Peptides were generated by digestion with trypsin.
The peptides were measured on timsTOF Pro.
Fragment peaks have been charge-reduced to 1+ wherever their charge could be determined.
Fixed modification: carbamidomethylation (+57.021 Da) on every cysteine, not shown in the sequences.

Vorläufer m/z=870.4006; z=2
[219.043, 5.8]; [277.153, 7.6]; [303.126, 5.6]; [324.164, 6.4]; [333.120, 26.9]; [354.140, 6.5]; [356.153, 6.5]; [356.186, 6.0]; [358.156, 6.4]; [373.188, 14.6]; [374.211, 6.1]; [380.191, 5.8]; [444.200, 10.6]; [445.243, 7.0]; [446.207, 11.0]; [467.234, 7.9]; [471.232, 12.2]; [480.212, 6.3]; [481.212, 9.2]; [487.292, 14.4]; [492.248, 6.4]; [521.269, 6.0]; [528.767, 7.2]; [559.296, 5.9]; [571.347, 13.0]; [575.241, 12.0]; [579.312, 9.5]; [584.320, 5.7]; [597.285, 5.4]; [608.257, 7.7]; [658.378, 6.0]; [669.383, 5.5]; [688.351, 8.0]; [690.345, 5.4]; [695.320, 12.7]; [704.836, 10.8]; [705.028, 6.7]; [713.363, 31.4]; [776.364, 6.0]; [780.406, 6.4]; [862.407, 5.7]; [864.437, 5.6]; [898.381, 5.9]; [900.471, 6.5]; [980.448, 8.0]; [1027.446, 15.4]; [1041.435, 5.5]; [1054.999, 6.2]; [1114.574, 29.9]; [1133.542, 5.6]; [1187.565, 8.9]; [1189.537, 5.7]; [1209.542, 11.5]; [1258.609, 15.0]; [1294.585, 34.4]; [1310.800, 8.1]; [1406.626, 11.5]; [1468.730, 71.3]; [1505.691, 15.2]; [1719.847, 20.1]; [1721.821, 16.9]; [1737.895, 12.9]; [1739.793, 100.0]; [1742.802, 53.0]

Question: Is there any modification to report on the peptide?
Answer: No, none.

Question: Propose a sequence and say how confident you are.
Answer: SFVHLEPMSHELPCG
Estimated confidence: 99%
Also possible: none in contention

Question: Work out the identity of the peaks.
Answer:
1739.793,precursor
1294.585,b11
713.363,b6
333.120,y3
1027.446,y9
1505.691,y13
695.320,int PMSHEL
471.232,b4
575.241,y5
1406.626,y12
446.207,y4
354.140,int SHE
380.191,int HLE
584.320,b5

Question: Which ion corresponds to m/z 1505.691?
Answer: The peak at m/z 1505.691 is the ion y13, which here means the last 13 residues (VHLEPMSHELPCG), charge 1+.

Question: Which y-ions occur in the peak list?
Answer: y3, y4, y5, y9, y12 and y13.

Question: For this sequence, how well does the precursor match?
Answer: Error in ppm: +3.4 (calculated m/z 870.3976).